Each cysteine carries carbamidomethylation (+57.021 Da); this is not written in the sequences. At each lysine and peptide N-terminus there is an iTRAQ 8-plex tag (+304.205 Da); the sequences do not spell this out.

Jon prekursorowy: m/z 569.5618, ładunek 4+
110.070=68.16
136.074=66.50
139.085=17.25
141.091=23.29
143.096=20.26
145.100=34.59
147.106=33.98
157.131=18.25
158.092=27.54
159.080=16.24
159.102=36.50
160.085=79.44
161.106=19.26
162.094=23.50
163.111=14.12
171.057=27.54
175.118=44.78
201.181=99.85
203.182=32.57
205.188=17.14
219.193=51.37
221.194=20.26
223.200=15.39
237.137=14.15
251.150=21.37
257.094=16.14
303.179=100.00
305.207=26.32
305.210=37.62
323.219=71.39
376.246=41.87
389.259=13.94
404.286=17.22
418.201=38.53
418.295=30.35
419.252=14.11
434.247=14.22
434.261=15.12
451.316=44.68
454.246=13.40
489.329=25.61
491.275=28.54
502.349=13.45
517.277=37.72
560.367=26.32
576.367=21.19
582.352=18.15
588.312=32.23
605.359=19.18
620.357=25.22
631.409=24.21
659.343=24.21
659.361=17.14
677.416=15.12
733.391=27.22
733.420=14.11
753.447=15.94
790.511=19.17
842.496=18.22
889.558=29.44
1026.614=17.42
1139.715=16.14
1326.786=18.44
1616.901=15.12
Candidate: LASTLVHLGEYQAAVDGAR (confidence 99%)
Elemental formula: C93[13C]7H163N28[15N]O31
Calculated monoisotopic mass: 2274.2275 Da
Matched intensity: 34%
Bonds covered: 14 of 18
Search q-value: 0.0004
Observed mass: 2274.218 Da
Explained peaks: H immonium at 110.070, Y immonium at 136.074, y1-NH3 at 158.092, y1 at 175.118, y3 at 303.179, y4 at 418.201, b1 at 418.295, b2 at 489.329, y5 at 517.277, b3 at 576.367, y6 at 588.312, y7 at 659.343, b4 at 677.416, b5 at 790.511, b6 at 889.558, b7 at 1026.614, b8 at 1139.715, b12 at 1616.901

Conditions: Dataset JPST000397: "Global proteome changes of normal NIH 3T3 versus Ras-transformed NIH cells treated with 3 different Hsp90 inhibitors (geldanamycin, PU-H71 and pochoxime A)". The sample material stems from Mus musculus. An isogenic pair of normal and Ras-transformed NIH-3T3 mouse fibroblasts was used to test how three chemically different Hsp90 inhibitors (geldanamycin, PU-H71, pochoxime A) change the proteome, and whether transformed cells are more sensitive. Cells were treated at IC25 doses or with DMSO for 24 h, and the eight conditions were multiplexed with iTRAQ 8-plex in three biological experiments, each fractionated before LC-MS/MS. Recorded for this sample: material: cultured fibroblast cells; time: 24 h treatment; medium: DMEM with 10% fetal bovine serum; mixed in run: normal NIH-3T3 and Ras-transformed NIH-3T3 cells treated with vehicle (DMSO), geldanamycin, PU-H71 or pochoxime A. Protein digestion was performed with trypsin. The mass spectrometer was TripleTOF 5600.